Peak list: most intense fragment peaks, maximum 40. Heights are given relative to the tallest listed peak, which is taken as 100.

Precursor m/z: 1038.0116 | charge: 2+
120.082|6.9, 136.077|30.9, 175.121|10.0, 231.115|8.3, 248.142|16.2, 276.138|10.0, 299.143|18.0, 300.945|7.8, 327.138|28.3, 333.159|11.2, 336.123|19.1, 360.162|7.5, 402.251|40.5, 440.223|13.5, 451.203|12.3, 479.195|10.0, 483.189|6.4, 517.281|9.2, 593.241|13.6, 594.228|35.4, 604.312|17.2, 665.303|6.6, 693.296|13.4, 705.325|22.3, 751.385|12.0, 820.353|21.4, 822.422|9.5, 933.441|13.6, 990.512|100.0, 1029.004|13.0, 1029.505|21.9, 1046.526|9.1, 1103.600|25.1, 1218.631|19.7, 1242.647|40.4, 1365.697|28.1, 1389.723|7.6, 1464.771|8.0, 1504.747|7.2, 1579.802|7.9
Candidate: YYLMDFPVLLN[Deamidated]GETENR, near certain, 99%
Molecular formula: C94H139N21O30S
Monoisotopic mass: 2073.9717 Da
Error: +17.8 ppm
Share of listed intensity explained: 38%
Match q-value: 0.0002
Neutral mass: 2074.009 Da
Peaks accounted for: 120.082: F immonium, 136.077: Y immonium, 175.121: y1, 299.143: a2, 327.138: b2, 360.162: internal-LMD, 440.223: b3, 705.325: y6, 820.353: y7, 933.441: y8, 1029.004: prec-18^2, 1029.505: y9-17, 1046.526: y9, 1242.647: y11, 1389.723: y12, 1504.747: y13

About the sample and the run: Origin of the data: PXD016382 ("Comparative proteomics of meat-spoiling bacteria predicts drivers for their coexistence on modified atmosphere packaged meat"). Experimental condition: material: bacterial cells; medium: meat simulation medium; time: exponential growth phase. The proteins underwent trypsin digestion. Peptides were fragmented with HCD and the spectra were recorded on Q Exactive HF-X.